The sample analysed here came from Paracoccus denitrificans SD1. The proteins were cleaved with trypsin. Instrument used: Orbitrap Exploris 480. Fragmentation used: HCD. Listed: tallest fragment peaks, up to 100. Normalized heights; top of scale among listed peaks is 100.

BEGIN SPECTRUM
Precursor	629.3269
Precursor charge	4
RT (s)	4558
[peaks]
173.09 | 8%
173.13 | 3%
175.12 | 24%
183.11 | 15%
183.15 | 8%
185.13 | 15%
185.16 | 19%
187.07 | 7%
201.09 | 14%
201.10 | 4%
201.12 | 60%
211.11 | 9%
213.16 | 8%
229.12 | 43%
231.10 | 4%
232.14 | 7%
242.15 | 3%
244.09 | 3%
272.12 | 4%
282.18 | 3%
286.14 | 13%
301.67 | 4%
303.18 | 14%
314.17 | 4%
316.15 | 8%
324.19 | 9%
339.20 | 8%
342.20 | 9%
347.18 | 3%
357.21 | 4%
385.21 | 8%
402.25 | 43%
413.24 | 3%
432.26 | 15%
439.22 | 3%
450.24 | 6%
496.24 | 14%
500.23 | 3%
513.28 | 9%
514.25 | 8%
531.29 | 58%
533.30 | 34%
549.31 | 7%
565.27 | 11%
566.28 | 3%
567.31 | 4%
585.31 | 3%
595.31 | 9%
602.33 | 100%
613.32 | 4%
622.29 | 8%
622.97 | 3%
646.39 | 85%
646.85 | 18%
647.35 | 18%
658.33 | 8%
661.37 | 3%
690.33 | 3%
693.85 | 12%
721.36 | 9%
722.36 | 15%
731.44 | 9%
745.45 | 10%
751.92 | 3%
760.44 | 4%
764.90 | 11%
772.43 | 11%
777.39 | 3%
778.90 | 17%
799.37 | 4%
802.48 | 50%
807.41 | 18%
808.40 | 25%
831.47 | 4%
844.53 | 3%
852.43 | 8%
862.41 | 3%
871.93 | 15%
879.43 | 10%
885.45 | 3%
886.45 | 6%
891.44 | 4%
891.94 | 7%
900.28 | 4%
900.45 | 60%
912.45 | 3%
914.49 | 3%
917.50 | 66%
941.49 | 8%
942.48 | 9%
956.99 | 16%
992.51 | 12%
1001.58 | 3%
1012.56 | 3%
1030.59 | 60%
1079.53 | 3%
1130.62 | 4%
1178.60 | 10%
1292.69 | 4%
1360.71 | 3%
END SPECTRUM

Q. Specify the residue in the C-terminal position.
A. R, that is, arginine.

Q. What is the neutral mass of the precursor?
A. In daltons, 2513.278, from (m/z − 1.00728) × 4.

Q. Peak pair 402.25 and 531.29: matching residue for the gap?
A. Gap of 129.04 observed, consistent with residue mass 129.04 for glutamate (E).

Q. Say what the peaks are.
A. y(1) +R 175.12 | y(2) +Q 303.18 | y(3) +V 402.25 | y(4) +E 531.29 | y(5) +A 602.33 | y(5)++ 301.67 | y(7) +GL 772.43 | y(23)+++ 777.39 | b(2) +AL 185.13 | b(5) +AGH 450.24 | b(6) +D 565.27 | b(7) +G 622.29 | b(8) +V 721.36 | b(9) +S 808.40 | b(10) +A 879.43 | b(11) +I 992.51 | b(12) +W 1178.60 | b(13)++ +H 658.33 | b(13)+++ 439.22 | b(14)++ +A 693.85 | b(15)++ +G 722.36 | b(16)++ +L 778.90 | b(17)++ +G 807.41 | b(18)++ +E 871.93 | b(19)++ +G 900.45 | b(20)++ +L 956.99 | y(4)-H2O 513.28 | b(19)-H2O++ 891.44 | internal-AE-CO 173.09 | internal-GE 187.07 | internal-AE 201.09 | internal-EV-CO 201.12 | internal-EV-H2O 211.11 | internal-EV 229.12 | internal-LAG 242.15 | internal-GEG 244.09 | internal-DGV 272.12 | internal-LAE 314.17 | internal-LAEV 413.24 | b(19)-H2O++ isotope 891.94

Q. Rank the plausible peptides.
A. ALAGHDGVSAIWHAGLGEGLAEVQR (99%)

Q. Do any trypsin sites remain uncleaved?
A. There are none.

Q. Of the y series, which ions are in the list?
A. y1, y2, y3, y4, y5, y7 and y23.

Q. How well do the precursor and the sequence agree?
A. Calc. m/z 629.3267, error +0.4 ppm.